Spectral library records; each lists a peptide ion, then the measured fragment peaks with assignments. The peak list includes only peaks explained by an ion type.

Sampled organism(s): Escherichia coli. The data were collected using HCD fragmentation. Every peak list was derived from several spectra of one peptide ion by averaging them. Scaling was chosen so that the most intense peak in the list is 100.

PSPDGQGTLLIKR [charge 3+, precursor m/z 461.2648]
BEGIN PEAKS
101.072 / 17 (immonium Q)
157.098 / 100 (a2)
175.120 / 53 (y1)
185.094 / 77 (b2)
213.089 / 24 (int PD)
265.197 / 11 (y4^2)
287.138 / 8 (int QGT)
303.217 / 23 (y2)
399.906 / 27 (y11^3)
416.302 / 37 (y3)
493.316 / 23 (y9^2)
529.387 / 46 (y4)
550.831 / 22 (y10^2)
590.351 / 15 (y11-H2O^2)
599.356 / 63 (y11^2)
642.472 / 28 (y5)
642.870 / 21 (y12^2)
743.521 / 12 (y6)
800.541 / 47 (y7)
985.621 / 22 (y9)
1100.651 / 21 (y10)
END PEAKS
Confidence: firm

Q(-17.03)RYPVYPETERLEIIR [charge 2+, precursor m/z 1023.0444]
BEGIN PEAKS
175.119 / 11 (y1)
268.139 / 9 (b2)
401.289 / 4 (y3)
431.205 / 4 (b3)
790.386 / 4 (b6)
799.518 / 5 (y6)
889.475 / 4 (y14^2)
1014.033 / 30 (p-H2O^2)
1014.533 / 100 (p-NH3^2)
1016.491 / 5 (b8)
1246.590 / 5 (b10)
END PEAKS
Confidence: firm

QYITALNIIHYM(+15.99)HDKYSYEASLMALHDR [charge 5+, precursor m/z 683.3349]
BEGIN PEAKS
101.071 / 26 (a1)
102.055 / 25 (immonium E)
104.053 / 37 (immonium M)
110.072 / 54 (immonium H)
136.076 / 70 (immonium Y)
145.097 / 28 (int TA-CO)
173.092 / 28 (int TA)
175.119 / 51 (y1)
187.144 / 38 (int IT-CO)
197.129 / 24 (int IT-H2O)
201.123 / 27 (int SL)
215.139 / 33 (int IT)
264.134 / 48 (a2)
274.118 / 19 (b2-H2O)
292.129 / 26 (b2)
371.685 / 28 (y6^2)
427.205 / 63 (y3)
540.291 / 57 (y4)
611.326 / 100 (y5)
679.733 / 40 (p-H2O^5)
679.936 / 58 (p-NH3^5)
680.133 / 58 (p-NH3^5 M+1)
680.332 / 51 (p-NH3^5 M+2)
680.533 / 23 (p-NH3^5 M+3)
742.366 / 95 (y6)
786.410 / 28 (b7-H2O)
795.031 / 30 (y19^3)
832.721 / 23 (y20^3)
855.451 / 31 (y7)
856.419 / 19 (b14-H2O^2)
942.480 / 31 (y8)
1003.484 / 82 (y25^3)
END PEAKS
Confidence: firm